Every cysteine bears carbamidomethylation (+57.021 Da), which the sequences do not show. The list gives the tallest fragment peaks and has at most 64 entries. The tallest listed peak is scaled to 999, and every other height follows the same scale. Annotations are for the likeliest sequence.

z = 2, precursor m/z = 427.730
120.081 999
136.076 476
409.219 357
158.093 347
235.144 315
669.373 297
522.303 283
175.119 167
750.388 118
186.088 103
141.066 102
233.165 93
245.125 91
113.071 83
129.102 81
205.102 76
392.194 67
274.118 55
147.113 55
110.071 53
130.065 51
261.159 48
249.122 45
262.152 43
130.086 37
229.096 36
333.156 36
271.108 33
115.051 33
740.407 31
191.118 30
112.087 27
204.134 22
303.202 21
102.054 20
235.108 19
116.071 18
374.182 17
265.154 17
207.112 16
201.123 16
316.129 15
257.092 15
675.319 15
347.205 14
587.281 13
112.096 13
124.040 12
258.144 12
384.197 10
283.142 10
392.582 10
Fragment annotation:
y1: 175.119
y2: 262.152
y3: 409.219
y4: 522.303
y5: 669.373
y6: 740.407
b2: 186.088
b3: 333.156
y2-17: 245.125
y3-17: 392.194
b3-17: 316.129
a2: 158.093
internal FS-28: 207.112
internal FI-28: 233.165
internal FS: 235.108
internal FI: 261.159
immonium R-17: 112.087
immonium F: 120.081
Peptide call: NAFIFSR [99%]
Mods: none
Calculated mass: 853.4446 Da
Matched intensity: 61%
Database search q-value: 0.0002
Protein match: Protease 2 (ptrB, S5ZKZ4)
Residues: 162-168
Neutral mass: 853.445 Da
Residues the ladder does not order: none

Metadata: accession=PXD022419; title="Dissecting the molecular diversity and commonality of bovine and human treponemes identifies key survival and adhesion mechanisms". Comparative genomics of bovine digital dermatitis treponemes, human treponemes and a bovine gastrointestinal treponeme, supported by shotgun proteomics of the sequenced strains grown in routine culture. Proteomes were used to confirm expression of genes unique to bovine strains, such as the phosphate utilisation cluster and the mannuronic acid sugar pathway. Experimental condition: organism: Treponema pedis; material: cell pellet. Protein cleavage by trypsin. Instrument used: Q Exactive.